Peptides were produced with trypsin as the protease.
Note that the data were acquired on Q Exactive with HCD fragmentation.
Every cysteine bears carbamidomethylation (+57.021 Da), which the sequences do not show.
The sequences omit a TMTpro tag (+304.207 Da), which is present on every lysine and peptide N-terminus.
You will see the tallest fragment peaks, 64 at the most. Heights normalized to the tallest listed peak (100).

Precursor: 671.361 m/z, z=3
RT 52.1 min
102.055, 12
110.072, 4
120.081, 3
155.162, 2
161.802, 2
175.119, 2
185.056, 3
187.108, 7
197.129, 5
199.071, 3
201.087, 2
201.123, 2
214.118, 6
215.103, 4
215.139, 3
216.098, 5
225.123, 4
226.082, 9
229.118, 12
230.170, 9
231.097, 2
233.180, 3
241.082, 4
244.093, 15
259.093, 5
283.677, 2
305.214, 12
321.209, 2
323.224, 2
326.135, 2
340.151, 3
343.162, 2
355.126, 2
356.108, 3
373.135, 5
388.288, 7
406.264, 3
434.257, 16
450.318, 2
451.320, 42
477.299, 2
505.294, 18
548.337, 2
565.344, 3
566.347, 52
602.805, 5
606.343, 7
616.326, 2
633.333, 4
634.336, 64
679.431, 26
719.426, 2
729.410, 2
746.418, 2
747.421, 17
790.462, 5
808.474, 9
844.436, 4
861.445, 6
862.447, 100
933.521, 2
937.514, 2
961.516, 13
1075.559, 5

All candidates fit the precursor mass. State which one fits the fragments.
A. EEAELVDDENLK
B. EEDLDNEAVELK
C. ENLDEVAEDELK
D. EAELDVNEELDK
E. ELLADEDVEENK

Chosen: D (EAELDVNEELDK). A count of matched b and y ions gives 3 for A, 2 for B, 5 for C, 14 for D and 2 for E.

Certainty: firm
Fragment ions: 451.320 -> y1, 566.347 -> y2, 283.677 -> y2^2+, 679.431 -> y3, 808.474 -> y4, 937.514 -> y5, 633.333 -> y8^2+, 434.257 -> b1, 505.294 -> b2, 634.336 -> b3, 747.421 -> b4, 862.447 -> b5, 961.516 -> b6, 1075.559 -> b7, 548.337 -> y2-H2O, 790.462 -> y4-H2O, 616.326 -> b3-H2O, 729.410 -> b4-H2O, 844.436 -> b5-H2O, 406.264 -> a1, 477.299 -> a2, 606.343 -> a3, 719.426 -> a4, 933.521 -> a6, 187.108 -> internal DV-CO, 201.087 -> internal AE, 201.123 -> internal LD-CO, 214.118 -> internal VN, 215.103 -> internal DV, 216.098 -> internal NE-CO, 226.082 -> internal NE-H2O, 229.118 -> internal LD, 231.097 -> internal EE-CO, 241.082 -> internal EE-H2O, 244.093 -> internal NE, 259.093 -> internal EE, 343.162 -> internal VNE, 355.126 -> internal NEE-H2O, 373.135 -> internal NEE, 102.055 -> imm. E, 305.214 -> whole tag